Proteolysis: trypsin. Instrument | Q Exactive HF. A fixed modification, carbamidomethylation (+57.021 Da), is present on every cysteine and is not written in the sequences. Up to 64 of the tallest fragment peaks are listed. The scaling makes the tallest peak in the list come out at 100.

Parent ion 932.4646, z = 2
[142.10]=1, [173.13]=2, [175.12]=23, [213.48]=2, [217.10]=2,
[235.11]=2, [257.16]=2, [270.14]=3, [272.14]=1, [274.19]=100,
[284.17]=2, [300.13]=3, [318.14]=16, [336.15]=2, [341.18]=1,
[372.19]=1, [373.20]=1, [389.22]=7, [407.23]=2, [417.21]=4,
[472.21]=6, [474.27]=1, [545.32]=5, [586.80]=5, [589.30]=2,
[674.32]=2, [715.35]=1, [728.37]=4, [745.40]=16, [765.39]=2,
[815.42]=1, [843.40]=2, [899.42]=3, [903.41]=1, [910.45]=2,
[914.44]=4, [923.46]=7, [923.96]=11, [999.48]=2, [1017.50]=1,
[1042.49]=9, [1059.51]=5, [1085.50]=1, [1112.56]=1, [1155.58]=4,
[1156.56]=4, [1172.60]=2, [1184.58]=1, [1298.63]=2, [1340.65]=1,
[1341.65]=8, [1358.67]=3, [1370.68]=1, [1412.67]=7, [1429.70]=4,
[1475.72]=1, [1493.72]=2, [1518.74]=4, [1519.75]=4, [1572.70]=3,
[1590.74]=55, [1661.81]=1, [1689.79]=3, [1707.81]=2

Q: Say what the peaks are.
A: 175.12 (y1); 274.19 (y2); 389.22 (y3); 545.32 (y4); 745.40 (y6); 1059.51 (y10); 1172.60 (y11); 586.80 (y11²⁺); 1358.67 (y13); 1429.70 (y14); 715.35 (y14²⁺); 815.42 (y16²⁺); 235.11 (b2); 336.15 (b3); 1475.72 (b15); 1590.74 (b16); 1689.79 (b17); 257.16 (y2-NH3); 372.19 (y3-NH3); 728.37 (y6-NH3); 843.40 (y7-NH3); 914.44 (y8-NH3); 1042.49 (y10-NH3); 1155.58 (y11-NH3); 1340.65 (y13-H2O); 1341.65 (y13-NH3); 1412.67 (y14-NH3); 217.10 (b2-H2O); 318.14 (b3-H2O); 417.21 (b4-H2O); 1661.81 (a17); 923.46 (prec-H2O²⁺); 923.96 (prec-NH3²⁺); 272.14 (int RD); 472.21 (int DAER)

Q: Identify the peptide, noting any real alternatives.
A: FSTVAGELGAADAERDVR (confident)

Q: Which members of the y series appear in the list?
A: y1, y2, y3, y4, y6, y10, y11, y13, y14 and y16.

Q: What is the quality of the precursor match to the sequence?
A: Error +1.3 ppm vs. calculated m/z 932.4634.

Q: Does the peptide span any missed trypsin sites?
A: The missed-cleavage count is 1, with no cut after R15.